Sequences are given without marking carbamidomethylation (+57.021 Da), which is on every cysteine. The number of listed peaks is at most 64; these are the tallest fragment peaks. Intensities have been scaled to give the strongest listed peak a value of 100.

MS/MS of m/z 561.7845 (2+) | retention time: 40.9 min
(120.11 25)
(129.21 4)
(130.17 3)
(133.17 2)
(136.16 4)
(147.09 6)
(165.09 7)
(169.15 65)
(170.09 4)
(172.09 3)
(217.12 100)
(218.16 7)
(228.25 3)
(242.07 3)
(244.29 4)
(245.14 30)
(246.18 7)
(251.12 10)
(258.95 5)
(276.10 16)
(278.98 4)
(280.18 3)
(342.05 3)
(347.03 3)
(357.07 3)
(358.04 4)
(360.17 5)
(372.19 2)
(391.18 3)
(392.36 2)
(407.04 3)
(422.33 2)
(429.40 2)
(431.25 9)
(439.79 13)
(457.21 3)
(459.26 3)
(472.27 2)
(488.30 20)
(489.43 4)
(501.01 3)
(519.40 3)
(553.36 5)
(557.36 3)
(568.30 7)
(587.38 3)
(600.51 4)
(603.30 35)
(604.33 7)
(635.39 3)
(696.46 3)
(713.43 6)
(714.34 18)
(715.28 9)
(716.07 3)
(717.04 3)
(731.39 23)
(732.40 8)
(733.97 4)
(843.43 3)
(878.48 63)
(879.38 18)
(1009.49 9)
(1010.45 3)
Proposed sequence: IMFQDGANVK (secure, 99%)
Monoisotopic mass: 1121.5539 Da; Error: +0.5 ppm; Bond coverage: 9 of 9; Residues whose order the peaks leave open: none
Peak annotations: 120.11 imm F, 129.21 y1-H2O, 147.09 y1, 217.12 a2, 245.14 b2, 246.18 y2, 360.17 y3, 431.25 y4, 439.79 y8++, 488.30 y5, 489.43 y5 iso1, 603.30 y6, 604.33 y6 iso1, 635.39 b5, 713.43 y7-H2O, 714.34 y7-NH3, 715.28 y7-NH3 iso1, 731.39 y7, 732.40 y7 iso1, 878.48 y8, 879.38 y8 iso1, 1009.49 y9, 1010.45 y9 iso1

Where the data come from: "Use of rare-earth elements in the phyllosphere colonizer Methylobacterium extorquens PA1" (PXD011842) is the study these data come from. The sample originates from Methylorubrum extorquens PA1. The sample: strain: PA1; material: bacterial cells; setting: in planta (Arabidopsis thaliana phyllosphere). Protein digestion was performed with trypsin. Mass spectrometer: Orbitrap Fusion. Fragmentation method: HCD. Fragment tolerance: 0.5 m/z.